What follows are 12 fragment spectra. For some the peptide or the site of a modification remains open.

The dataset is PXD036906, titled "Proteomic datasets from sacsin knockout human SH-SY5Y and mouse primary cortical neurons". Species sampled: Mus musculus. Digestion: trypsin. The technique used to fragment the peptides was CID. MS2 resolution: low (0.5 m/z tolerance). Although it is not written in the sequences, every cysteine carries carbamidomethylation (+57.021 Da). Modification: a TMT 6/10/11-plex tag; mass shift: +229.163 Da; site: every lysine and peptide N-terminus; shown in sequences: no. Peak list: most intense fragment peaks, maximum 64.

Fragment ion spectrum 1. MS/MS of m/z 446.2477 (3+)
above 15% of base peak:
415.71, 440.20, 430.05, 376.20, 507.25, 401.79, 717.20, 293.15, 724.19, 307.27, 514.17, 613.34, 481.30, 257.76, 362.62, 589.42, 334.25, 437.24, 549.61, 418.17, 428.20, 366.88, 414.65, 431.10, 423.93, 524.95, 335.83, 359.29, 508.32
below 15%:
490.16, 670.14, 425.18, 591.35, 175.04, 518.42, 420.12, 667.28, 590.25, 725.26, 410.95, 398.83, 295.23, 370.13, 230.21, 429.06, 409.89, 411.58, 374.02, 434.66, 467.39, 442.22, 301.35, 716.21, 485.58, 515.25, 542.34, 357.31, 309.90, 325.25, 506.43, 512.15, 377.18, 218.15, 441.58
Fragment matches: 376.20 y1 +K; 507.25 y2 +M; 667.28 y3 +C; 724.19 y4 +G; 362.62 y4++; 485.58 y6++ +FV; 514.17 b2 +HF; 257.76 b2++; 613.34 b3 +V; 307.27 b3++; 335.83 b4++ +G; 415.71 b5++ +C; 481.30 b6++ +M; 440.20 precursor-H2O+++; 377.18 y1 isotope; 508.32 y2 isotope; 515.25 b2 isotope; 725.26 y4 isotope
Call: HFVGCMK
Match probability: 99%
Error: +1.2 ppm
Matched intensity: 44%
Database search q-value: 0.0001
Protein match: Cadherin EGF LAG seven-pass G-type receptor 2 (Celsr2, Q9R0M0)

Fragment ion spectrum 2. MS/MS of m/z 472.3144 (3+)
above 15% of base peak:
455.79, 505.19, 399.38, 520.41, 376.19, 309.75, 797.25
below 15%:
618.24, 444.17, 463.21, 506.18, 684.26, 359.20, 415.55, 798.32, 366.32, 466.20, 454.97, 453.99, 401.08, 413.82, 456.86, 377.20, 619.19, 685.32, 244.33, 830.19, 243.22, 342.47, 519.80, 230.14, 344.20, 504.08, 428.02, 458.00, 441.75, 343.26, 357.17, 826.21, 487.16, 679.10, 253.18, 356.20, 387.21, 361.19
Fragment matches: 376.19 y1 +K; 505.19 y2 +E; 618.24 y3 +I; 309.75 y3++; 366.32 y4++ +L; 684.26 b4; 797.25 b5 +L; 399.38 b5++; 455.79 b6++ +I; 520.41 b7++ +E; 359.20 y1-NH3; 413.82 y5-H2O++; 466.20 precursor-H2O+++; 377.20 y1 isotope; 506.18 y2 isotope; 619.19 y3 isotope; 685.32 b4 isotope; 798.32 b5 isotope
Call: VIEILIEK
Match probability: 50%
Competing matches: VLELLLEK 50%

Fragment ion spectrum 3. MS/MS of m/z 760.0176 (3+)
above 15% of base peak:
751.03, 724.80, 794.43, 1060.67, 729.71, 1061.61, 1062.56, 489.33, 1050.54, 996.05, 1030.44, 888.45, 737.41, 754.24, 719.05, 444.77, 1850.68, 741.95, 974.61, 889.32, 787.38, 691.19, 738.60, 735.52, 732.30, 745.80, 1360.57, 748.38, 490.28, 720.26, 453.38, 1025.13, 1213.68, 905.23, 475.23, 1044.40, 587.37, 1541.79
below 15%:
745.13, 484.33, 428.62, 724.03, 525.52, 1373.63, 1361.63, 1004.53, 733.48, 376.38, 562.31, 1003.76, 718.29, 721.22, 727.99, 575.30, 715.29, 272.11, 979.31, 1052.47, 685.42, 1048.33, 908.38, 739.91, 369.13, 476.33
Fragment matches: 272.11 y2 +PR; 737.41 y6; 369.13 y6++; 905.23 y8 +PA; 453.38 y8++; 794.43 y14++; 974.61 y17++ +ACE; 562.31 b3 +TAC; 691.19 b4 +E; 748.38 b5 +G; 908.38 b6 +C; 979.31 b7 +A; 1050.54 b8 +A; 1213.68 b9 +Y; 1373.63 b10 +C; 1541.79 b12 +PA; 1850.68 b15 +PPD; 1003.76 b16++ +R; 1052.47 b17++ +P; 888.45 y8-NH3; 754.24 precursor-H2O+++; 889.32 y8-NH3 isotope
Call: TACEGCAAYCPAPPDRPR
Match probability: 99%
Error: +0.8 ppm
Matched intensity: 32%
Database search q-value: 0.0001
Protein match: MKIAA0299 protein (Dock3, Q6A088)

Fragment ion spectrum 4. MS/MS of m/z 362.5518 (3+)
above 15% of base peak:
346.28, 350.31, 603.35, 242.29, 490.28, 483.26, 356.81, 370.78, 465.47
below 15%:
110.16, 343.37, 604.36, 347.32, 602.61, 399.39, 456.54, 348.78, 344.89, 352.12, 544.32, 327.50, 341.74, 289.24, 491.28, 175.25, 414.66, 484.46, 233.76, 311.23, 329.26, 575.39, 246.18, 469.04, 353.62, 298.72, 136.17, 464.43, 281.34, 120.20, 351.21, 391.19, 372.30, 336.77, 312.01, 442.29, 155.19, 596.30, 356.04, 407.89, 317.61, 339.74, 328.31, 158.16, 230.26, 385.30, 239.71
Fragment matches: 175.25 y1 +R; 289.24 y2 +N; 346.28 y3 +G; 483.26 y4 +H; 242.29 y4++; 298.72 y5++ +L; 343.37 b1 +L; 490.28 b2 +F; 603.35 b3 +L; 370.78 b4++ +H; 399.39 b5++ +G; 456.54 b6++ +N; 329.26 y3-NH3; 575.39 a3; 356.81 precursor-H2O+++; 110.16 immonium H; 120.20 immonium F; 484.46 y4 isotope; 491.28 b2 isotope; 604.36 b3 isotope
Call: LFLHGNR
Match probability: 70%
Competing matches: IFLHGNR 30%

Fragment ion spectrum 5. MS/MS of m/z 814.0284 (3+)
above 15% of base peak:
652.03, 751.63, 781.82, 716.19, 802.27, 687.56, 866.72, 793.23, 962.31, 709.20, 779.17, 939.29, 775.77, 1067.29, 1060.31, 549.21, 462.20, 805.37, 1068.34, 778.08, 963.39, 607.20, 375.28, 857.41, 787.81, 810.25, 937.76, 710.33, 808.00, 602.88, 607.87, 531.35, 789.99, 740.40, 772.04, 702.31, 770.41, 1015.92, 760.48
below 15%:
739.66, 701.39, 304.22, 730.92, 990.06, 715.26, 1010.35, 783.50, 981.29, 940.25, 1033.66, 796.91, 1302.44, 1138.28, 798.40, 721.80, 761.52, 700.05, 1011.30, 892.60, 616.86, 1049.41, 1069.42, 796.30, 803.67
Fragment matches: 304.22 y2 +ER; 462.20 y4 +SA; 549.21 y5 +S; 709.20 y6 +C; 810.25 y7 +T; 939.29 y8 +E; 1010.35 y9 +A; 1067.29 y10 +G; 1138.28 y11 +A; 739.66 y15++; 962.31 b6; 1302.44 b10; 652.03 b10++; 687.56 b11++ +A; 716.19 b12++ +G; 751.63 b13++ +A; 866.72 b15++ +ET; 990.06 b17++ +CS; 1033.66 b18++ +S; 793.23 y7-NH3; 730.92 y15-H2O++; 701.39 b5-H3PO4; 602.88 b10-H3PO4++; 857.41 b15-H2O++; 702.31 b4 or b13-H3PO4++; 781.82 precursor-H3PO4+++; 808.00 precursor-H2O+++; 710.33 y6 isotope; 940.25 y8 isotope; 963.39 b6 isotope; 1011.30 y9 isotope; 1068.34 y10 isotope
Call: SFS[Phospho]APYPTAAAGAETCSSAER
Match probability: 55%
Competing matches: S[Phospho]FSAPYPTAAAGAETCSSAER 35%; SFSAPY[Phospho]PTAAAGAETCSSAER 10%
Protein match: Dapper homolog 3 (Dact3, Q0PHV7)

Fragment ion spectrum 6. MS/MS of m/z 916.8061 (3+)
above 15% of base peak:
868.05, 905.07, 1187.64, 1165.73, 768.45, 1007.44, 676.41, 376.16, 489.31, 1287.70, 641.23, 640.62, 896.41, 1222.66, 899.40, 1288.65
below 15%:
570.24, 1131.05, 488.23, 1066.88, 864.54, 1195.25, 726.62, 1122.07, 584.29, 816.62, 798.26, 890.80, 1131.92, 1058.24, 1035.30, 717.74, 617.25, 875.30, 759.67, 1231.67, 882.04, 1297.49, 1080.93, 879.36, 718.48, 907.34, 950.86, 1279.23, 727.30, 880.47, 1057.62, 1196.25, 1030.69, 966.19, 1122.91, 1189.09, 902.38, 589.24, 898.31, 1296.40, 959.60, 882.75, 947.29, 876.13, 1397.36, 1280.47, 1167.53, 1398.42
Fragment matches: 488.23 y4; 589.24 y5 +T; 1035.30 y9; 1296.40 y11 +TC; 798.26 b5; 1167.53 b8 +LQQ; 584.29 b8++; 676.41 b10++ +LA; 1131.05 b18++; 1287.70 b21++ +SLL; 902.38 y8-H2O; 768.45 b12-H2O++; 1122.07 b18-H2O++; 1165.73 b19-H2O++
Call: AQQQLLQQLATTCDDDTTSLLR
Match probability: 90%
Error: +0.1 ppm
Matched intensity: 22%
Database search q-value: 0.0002
Protein match: SSX family member 2 interacting protein (Ssx2ip, A0A0R4J1A9)

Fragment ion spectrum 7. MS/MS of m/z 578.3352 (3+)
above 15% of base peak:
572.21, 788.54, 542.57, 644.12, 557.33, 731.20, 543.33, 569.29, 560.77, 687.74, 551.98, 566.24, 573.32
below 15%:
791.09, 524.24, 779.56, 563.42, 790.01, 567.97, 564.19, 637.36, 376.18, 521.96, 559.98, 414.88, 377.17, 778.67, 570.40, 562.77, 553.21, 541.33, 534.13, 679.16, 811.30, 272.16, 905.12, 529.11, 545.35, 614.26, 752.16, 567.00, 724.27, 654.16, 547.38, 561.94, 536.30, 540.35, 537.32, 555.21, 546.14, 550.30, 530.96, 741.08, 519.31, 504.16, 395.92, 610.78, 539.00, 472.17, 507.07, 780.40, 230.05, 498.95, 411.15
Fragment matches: 272.16 y2 +PR; 541.33 y4 +LR; 654.16 y5 +L; 414.88 y7++ +SS; 637.36 y11++; 687.74 y12++ +T; 644.12 b4; 791.09 b5 +F; 731.20 b11++; 779.56 b12++ +P; 555.21 b3-H2O; 572.21 precursor-H2O+++
Call: ETLAFNSSLLRPR
Match probability: 99%
Error: +0.2 ppm
Matched intensity: 30%
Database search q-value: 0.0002

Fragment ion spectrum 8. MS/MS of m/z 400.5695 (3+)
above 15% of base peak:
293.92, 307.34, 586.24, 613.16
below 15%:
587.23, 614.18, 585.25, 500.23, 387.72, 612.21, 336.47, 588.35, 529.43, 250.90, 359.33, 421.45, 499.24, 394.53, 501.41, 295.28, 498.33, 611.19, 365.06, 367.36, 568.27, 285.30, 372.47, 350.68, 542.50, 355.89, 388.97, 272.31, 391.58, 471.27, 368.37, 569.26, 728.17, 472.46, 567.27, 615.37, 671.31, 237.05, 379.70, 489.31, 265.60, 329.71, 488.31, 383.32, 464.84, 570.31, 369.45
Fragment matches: 272.31 y2 +PR; 359.33 y3 +S; 529.43 y5 +GL; 471.27 b2 +LQ; 542.50 b3 +A; 336.47 b4++ +E
Call: LQAEGLSPR
Match probability: 90%
Error: -0.5 ppm
Matched intensity: 8%
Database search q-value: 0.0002

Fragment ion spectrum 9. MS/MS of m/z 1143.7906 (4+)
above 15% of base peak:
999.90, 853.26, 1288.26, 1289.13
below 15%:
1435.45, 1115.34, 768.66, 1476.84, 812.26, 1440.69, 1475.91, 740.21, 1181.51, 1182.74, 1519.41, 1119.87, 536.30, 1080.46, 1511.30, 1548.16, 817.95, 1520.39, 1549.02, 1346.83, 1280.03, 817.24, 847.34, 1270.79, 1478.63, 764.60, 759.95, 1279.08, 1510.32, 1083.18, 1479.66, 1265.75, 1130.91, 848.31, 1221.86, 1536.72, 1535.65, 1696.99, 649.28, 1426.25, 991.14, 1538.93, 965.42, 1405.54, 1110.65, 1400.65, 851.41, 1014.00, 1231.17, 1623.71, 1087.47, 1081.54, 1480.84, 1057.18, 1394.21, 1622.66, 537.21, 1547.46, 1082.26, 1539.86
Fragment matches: 536.30 y2 +CK; 1080.46 y7; 1535.65 y12; 768.66 y12++; 847.34 y14++ +AS; 1288.26 y22++; 759.95 b9++; 853.26 b11++ +DA; 999.90 b14++ +PPV; 1475.91 b23++; 1279.08 y22-H2O++; 1130.91 b17-H3PO4++; 1510.32 b24-H2O++; 537.21 y2 isotope; 1081.54 y7 isotope; 1536.72 y12 isotope
Call: CELPSSKEEDAPPVPS[Phospho]PTSCTAASGPSLTDNSDICK
Match probability: 70%
Competing matches: CELPSSKEEDAPPVPSPTS[Phospho]CTAASGPSLTDNSDICK 10%; CELPSSKEEDAPPVPSPT[Phospho]SCTAASGPSLTDNSDICK 10%; CELPSSKEEDAPPVPSPTSCT[Phospho]AASGPSLTDNSDICK 5%
Protein match: Eukaryotic translation initiation factor 4 gamma 3 (Eif4g3, Q80XI3)

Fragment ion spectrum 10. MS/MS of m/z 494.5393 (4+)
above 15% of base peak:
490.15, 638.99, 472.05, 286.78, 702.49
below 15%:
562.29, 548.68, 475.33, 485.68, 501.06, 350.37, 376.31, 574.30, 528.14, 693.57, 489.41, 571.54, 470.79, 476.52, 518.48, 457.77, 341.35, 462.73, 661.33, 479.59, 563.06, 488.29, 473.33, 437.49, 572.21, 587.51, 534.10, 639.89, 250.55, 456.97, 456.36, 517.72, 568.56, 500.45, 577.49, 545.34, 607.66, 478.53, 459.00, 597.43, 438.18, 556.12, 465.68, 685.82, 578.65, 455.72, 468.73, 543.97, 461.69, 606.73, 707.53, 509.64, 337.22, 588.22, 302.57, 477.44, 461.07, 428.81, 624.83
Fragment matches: 376.31 y1 +K; 475.33 y2 +V; 562.29 y3 +S; 350.37 y4++ +H; 702.49 y10++; 572.21 b3 +RAD; 286.78 b3++; 574.30 b8++; 638.99 b9++ +E; 501.06 b11+++ or y11-H2O+++; 490.15 precursor-H2O++++; 476.52 y2 isotope
Call: RADSYVLLEHSVK
Match probability: 99%
Error: -1.2 ppm
Matched intensity: 58%
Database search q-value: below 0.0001
Protein match: Anaphase-promoting complex subunit 5 (Anapc5, Q8BTZ4)

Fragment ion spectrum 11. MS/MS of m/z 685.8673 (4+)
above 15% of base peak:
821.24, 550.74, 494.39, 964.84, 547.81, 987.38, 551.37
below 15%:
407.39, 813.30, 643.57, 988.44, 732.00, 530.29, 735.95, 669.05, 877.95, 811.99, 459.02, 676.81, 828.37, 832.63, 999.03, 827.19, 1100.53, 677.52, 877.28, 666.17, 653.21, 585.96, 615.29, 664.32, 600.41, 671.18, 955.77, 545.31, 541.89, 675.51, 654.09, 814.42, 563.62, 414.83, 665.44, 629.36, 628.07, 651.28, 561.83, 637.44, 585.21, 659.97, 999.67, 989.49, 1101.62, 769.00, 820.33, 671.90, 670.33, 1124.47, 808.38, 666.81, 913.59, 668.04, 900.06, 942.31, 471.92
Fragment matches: 530.29 y5; 629.36 y6 +V; 813.30 y8 +PS; 407.39 y8++; 821.24 y13++; 547.81 y13+++; 999.03 y17++; 615.29 b4; 987.38 b8; 494.39 b8++; 1100.53 b9 +L; 550.74 b9++; 964.84 b14++; 814.42 y8 isotope; 988.44 b8 isotope; 1101.62 b9 isotope
Call: IGNTEDGALPKEDEPSVGQVAR
Match probability: 90%
Error: -1.6 ppm
Matched intensity: 61%
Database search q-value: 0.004
Protein match: (E3-independent) E2 ubiquitin-conjugating enzyme UBE2O (Ube2o, Q6ZPJ3)

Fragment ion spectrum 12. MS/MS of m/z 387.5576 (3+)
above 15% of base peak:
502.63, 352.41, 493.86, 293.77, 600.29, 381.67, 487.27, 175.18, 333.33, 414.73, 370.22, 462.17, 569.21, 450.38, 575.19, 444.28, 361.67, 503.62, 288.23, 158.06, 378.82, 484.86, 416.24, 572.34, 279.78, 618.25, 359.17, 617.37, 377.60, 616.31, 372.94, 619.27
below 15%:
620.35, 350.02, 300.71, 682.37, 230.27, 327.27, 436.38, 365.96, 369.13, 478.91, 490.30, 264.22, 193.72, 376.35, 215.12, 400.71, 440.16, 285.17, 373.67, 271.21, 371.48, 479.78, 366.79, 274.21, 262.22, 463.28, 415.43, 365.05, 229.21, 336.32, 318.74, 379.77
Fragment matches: 175.18 y1 +R; 262.22 y2 +S; 333.33 y3 +A; 462.17 y4 +E; 575.19 y5 +L; 288.23 y5++; 193.72 b1++ +R; 229.21 b2++ +A; 293.77 b3++ +E; 414.73 b5++ +LE; 450.38 b6++ +A; 493.86 b7++ +S; 381.67 precursor-H2O+++; 463.28 y4 isotope
Call: RAELEASR
Match probability: 99%
Error: -0.2 ppm
Matched intensity: 33%
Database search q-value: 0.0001
Protein match: Spectrin beta chain (Sptbn4, Q8VIE5)